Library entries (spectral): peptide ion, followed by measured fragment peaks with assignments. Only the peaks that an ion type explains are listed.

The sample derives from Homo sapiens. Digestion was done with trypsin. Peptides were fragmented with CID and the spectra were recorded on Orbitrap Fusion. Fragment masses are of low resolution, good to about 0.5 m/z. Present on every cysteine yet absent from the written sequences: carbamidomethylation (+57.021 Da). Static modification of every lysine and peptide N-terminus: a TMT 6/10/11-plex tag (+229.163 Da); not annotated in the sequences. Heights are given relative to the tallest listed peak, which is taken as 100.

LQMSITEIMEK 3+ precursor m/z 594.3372
376.26	100	y1
377.19	17	y1 13C
505.26	21	y2
573.62	53	b8++
636.31	9	y3
639.05	35	b9++
703.72	19	b10++
1032.54	5	b7
Confidence: 0.85
Competing matches: ARIREEYEEK (0.05)